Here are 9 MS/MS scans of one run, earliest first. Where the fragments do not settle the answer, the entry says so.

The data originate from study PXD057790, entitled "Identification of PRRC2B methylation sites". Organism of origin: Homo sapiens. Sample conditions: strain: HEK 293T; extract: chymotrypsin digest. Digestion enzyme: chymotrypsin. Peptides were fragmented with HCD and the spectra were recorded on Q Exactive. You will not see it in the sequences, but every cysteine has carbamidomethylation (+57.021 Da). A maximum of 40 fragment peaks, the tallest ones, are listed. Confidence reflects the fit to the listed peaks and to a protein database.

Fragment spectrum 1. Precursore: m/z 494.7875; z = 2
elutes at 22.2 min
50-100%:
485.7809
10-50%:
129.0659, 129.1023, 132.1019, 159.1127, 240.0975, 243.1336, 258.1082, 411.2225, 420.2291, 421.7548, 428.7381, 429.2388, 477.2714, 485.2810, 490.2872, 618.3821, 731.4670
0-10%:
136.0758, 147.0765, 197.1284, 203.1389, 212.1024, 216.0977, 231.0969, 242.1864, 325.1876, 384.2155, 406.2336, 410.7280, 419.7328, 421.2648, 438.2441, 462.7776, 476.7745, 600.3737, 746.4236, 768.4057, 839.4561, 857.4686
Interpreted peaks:
m/z 132.10: y1
m/z 490.29: y4
m/z 618.38: y5
m/z 731.47: y6
m/z 258.11: b2
m/z 857.47: b7
m/z 429.24: b7++
m/z 243.13: y2-H2O
m/z 600.37: y5-H2O
m/z 421.26: y7-H2O++
m/z 421.75: y7-NH3++
m/z 240.10: b2-H2O
m/z 839.46: b7-H2O
m/z 485.78: precursor-H2O++
m/z 231.10: int. TE
m/z 242.19: int. IK
Best candidate: EQIKKTEL, 85%; something else, 15%
Precursor mass error: +0.4 ppm
Explained intensity: 52%
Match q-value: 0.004
Organism: Homo sapiens
Neutral mass: 987.560 Da
Stretches of unproven order: E1-Q2, K5-E7

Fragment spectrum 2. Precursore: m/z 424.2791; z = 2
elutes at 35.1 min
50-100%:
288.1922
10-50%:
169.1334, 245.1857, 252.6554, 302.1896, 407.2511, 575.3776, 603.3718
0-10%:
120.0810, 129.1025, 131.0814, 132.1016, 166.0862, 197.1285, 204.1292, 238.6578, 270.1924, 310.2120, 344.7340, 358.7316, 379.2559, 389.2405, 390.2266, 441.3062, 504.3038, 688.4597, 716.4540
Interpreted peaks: no assignments
Best candidate: no peptide assigned
Neutral mass: 846.544 Da

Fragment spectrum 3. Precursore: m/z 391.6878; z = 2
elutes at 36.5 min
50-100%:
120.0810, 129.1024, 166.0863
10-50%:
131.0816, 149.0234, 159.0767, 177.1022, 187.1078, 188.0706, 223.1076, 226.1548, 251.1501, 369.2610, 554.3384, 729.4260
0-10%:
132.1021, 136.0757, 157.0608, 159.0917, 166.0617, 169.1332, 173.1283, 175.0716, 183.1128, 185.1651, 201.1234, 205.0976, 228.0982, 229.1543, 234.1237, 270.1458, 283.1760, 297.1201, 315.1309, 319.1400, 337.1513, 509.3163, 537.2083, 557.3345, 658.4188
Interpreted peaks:
m/z 166.09: y1
m/z 223.11: y2
m/z 337.15: y4
m/z 159.08: b2
m/z 205.10: y2-H2O
m/z 319.14: y4-H2O
m/z 228.10: b3-H2O
m/z 315.13: b4-H2O
m/z 131.08: a2
m/z 157.06: int. SS-H2O
m/z 173.13: int. SL-CO
m/z 175.07: int. SS
m/z 183.11: int. SL-H2O
m/z 201.12: int. SL
m/z 120.08: imm(F)
Best candidate: SASSLGGGF, 90%
Precursor mass error: +0.5 ppm
Explained intensity: 54%
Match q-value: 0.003
Organism: Homo sapiens
Neutral mass: 781.361 Da
Stretches of unproven order: S1-A2, S3-L5

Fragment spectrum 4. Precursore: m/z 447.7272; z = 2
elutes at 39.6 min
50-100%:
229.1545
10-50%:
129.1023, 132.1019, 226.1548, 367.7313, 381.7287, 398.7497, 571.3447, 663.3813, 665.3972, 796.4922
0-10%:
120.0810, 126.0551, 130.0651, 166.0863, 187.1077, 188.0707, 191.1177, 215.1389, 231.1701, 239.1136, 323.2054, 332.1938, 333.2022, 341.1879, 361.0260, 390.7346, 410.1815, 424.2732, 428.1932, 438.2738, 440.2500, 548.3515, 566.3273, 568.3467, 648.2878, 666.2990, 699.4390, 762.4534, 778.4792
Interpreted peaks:
m/z 132.10: y1
m/z 229.15: y2
m/z 239.11: b2
m/z 666.30: b6
m/z 648.29: b6-H2O
m/z 428.19: int. PGWS
Best candidate: THPGWSPL, 50%; something else, 50%
Neutral mass: 893.440 Da

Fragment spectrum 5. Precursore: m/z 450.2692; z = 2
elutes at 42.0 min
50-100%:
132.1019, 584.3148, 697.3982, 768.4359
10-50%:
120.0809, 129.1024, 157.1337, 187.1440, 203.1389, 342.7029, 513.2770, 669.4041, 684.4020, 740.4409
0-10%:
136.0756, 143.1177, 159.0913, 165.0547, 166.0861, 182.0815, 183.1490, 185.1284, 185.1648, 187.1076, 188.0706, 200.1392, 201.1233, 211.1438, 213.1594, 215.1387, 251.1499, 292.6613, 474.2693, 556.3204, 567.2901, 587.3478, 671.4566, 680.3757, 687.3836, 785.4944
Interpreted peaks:
m/z 132.10: y1
m/z 203.14: y2
m/z 513.28: b4
m/z 584.31: b5
m/z 292.66: b5++
m/z 697.40: b6
m/z 768.44: b7
m/z 185.13: y2-H2O
m/z 567.29: b5-NH3
m/z 680.38: b6-NH3
m/z 556.32: a5
m/z 669.40: a6
m/z 740.44: a7
Best candidate: RNLEALAL, 85%; something else, 15%
Precursor mass error: +0.3 ppm
Explained intensity: 71%
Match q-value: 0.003
Organism: Homo sapiens
Neutral mass: 898.524 Da
Stretches of unproven order: R1-E4

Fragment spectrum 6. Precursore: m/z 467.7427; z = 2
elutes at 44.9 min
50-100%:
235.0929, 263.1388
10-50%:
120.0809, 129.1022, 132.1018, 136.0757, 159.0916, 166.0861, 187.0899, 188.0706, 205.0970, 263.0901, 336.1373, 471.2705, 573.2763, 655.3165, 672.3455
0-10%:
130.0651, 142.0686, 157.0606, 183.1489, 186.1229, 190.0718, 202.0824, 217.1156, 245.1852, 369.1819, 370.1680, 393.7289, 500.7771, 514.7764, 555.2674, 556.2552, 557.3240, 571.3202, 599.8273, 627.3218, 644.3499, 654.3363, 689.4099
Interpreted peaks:
m/z 166.09: y1
m/z 263.14: y2
m/z 202.08: b2
m/z 573.28: b5
m/z 672.35: b6
m/z 370.17: b4-NH3
m/z 555.27: b5-H2O
m/z 556.26: b5-NH3
m/z 654.34: b6-H2O
m/z 655.32: b6-NH3
m/z 644.35: a6
m/z 471.27: int. GKWV
m/z 120.08: imm(F)
m/z 159.09: imm(W)
Best candidate: SNGKWVPF, 85%; something else, 15%
Precursor mass error: -0.0 ppm
Explained intensity: 39%
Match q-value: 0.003
Organism: Homo sapiens
Neutral mass: 933.471 Da
Stretches of unproven order: S1-N2, G3-W5

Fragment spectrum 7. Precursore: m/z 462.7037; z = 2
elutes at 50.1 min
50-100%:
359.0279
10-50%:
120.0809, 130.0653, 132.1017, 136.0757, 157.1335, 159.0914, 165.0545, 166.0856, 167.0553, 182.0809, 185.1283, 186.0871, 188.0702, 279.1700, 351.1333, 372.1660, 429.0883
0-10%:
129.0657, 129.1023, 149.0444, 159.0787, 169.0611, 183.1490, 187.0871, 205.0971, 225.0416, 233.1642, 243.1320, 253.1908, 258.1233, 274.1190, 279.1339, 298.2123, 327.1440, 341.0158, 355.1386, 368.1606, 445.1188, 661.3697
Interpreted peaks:
m/z 182.08: y1
m/z 368.16: y2
m/z 186.09: b2
m/z 372.17: b3
m/z 169.06: b2-NH3
m/z 355.14: b3-NH3
m/z 136.08: imm(Y)
m/z 159.09: imm(W)
Best candidate: GQWGQWY, 55%; something else, 45%
Neutral mass: 923.393 Da

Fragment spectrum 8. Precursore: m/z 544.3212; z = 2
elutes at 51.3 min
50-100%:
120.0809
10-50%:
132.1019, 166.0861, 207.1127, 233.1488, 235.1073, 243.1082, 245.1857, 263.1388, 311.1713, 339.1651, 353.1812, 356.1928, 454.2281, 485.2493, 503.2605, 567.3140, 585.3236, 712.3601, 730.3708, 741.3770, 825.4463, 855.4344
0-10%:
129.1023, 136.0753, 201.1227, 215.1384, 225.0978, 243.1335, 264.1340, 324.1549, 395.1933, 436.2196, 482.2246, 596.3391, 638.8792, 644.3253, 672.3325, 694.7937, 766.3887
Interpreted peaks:
m/z 132.10: y1
m/z 245.19: y2
m/z 730.37: b7
m/z 712.36: b7-H2O
m/z 825.45: b8-H2O
Best candidate: QTTVTAQILL, 80%; something else, 20%
Neutral mass: 1086.628 Da
Likely also present: QNIFPPSATL (2+, m/z 544.29): y2 233.15, b2 243.11, b3 356.19, b4 503.26, y6 585.32, b8 855.43

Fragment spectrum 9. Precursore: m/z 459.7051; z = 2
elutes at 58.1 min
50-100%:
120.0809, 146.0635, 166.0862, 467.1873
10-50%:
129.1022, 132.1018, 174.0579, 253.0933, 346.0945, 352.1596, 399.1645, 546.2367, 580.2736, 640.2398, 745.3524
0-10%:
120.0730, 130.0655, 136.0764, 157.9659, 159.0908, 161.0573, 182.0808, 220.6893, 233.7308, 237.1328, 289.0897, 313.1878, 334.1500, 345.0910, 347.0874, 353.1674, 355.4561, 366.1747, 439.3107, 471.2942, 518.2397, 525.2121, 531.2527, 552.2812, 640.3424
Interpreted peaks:
m/z 166.09: y1
m/z 531.25: y4
m/z 745.35: y6
m/z 174.06: b1
m/z 525.21: b4
m/z 640.24: b5
m/z 146.06: a1
m/z 237.13: int. VH
m/z 253.09: int. HD
m/z 352.16: int. DVH
m/z 366.17: int. HDL
m/z 467.19: int. DVHD
m/z 120.08: imm(F)
Best candidate: [Acetyl]-MDVHDLF, 98%
Precursor mass error: +0.4 ppm
Explained intensity: 66%
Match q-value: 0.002
Organism: Homo sapiens
Neutral mass: 917.396 Da
Stretches of unproven order: D2-V3